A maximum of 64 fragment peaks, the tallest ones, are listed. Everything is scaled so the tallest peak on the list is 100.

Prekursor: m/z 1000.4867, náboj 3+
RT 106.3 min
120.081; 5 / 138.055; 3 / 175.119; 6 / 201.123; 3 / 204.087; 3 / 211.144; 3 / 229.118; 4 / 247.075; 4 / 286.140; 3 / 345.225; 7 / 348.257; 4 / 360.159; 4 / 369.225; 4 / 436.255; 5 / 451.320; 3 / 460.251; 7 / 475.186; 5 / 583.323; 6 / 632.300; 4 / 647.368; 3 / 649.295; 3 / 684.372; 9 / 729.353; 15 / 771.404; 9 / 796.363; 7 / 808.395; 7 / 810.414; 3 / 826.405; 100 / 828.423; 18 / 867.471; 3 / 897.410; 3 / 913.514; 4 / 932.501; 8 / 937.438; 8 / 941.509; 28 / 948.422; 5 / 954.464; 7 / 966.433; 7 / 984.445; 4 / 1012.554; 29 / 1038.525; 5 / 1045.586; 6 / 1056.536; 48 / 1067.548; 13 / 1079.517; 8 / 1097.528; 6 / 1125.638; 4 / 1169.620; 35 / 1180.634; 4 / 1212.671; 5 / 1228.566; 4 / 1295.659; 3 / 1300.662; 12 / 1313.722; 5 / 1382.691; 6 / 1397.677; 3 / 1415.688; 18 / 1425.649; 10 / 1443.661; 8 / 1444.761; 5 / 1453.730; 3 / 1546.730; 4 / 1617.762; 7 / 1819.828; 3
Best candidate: (tmtpro)-MFTSGIDLMDMASDILQPPGDDVAR
ID confidence: 0.99
Next best: nothing close
Theoretical neutral mass: 2998.4411 Da
From protein: Delta(3,5)-Delta(2,4)-dienoyl-CoA isomerase, mitochondrial (Ech1, Q62651)
Organism: Rattus norvegicus
Residues whose order the peaks leave open: G20-D21, V23-A24
Explained peaks:
- 826.405: y8
- 1056.536: b7
- 1169.620: b8
- 941.509: b6
- 1415.688: b10
- 828.423: b5
- 729.353: y7
- 1067.548: y10
- 1300.662: b9
- 771.404: b4
- 684.372: b3
- 937.438: y9-NH3
- 954.464: y9
- 345.225: y3
- 1617.762: b12
- 460.251: y4
- 808.395: y8-H2O
- 1382.691: y13
- 583.323: b2
- 175.119: y1
- 475.186: int(DLMD)
- 120.081: F immonium
- 1038.525: b7-H2O
- 436.255: b1
- 360.159: int(DLM)
- 632.300: y6
- 1180.634: y11
- 913.514: a6
- 247.075: int(MD)
- 229.118: int(ID)
- 1546.730: b11
- 201.123: int(ID-CO)
- 810.414: b5-H2O
- 1453.730: y14
- 1295.659: y12
- 1819.828: b14
- 286.140: int(GID)
- 1397.677: b10-H2O

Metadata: Source organism: Rattus norvegicus. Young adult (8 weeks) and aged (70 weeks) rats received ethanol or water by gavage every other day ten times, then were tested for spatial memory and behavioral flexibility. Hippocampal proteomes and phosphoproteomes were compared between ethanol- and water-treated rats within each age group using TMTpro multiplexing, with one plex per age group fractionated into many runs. Sample conditions: material: hippocampus; time: aged (70 weeks old at start); tmt mix: ethanol gavage and water gavage rats; fraction: 6. Enzyme: trypsin. The data come from Q Exactive HF.